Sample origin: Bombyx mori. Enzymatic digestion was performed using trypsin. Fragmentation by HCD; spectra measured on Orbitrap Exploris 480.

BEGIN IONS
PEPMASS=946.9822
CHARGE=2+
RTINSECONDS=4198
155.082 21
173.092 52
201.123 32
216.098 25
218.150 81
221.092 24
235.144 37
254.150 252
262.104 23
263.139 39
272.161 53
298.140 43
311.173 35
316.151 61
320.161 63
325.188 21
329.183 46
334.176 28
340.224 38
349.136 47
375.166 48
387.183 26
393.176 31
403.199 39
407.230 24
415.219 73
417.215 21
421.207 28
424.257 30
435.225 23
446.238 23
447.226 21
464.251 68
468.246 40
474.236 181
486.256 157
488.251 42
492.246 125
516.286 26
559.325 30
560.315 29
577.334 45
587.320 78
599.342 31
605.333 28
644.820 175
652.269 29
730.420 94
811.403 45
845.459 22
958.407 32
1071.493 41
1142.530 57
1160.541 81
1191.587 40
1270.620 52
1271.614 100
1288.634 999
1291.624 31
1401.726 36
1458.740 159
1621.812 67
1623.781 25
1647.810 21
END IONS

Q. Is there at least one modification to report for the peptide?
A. Yes. To be listed: carbamidomethylation on C9.

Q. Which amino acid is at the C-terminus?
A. Lysine, symbol K.

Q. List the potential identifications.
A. ATVYGIPSC[Carbamidomethyl]VDRENIAK (prob. 0.99)

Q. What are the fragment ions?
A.
- 218.150: y2+
- 730.420: y6+
- 1191.587: y10+
- 1288.634: y11+
- 644.820: y11++
- 1401.726: y12+
- 1458.740: y13+
- 1621.812: y14+
- 811.403: y14++
- 173.092: b2+
- 272.161: b3+
- 435.225: b4+
- 492.246: b5+
- 605.333: b6+
- 201.123: y2-NH3+
- 464.251: y8-NH3++
- 1270.620: y11-H2O+
- 1271.614: y11-NH3+
- 155.082: b2-H2O+
- 254.150: b3-H2O+
- 417.215: b4-H2O+
- 474.236: b5-H2O+
- 587.320: b6-H2O+
- 407.230: a4+
- 577.334: a6+
- 221.092: internal YG
- 235.144: internal VY-CO
- 263.139: internal VY
- 320.161: internal VYG
- 334.176: internal YGI
- 421.207: internal TVYG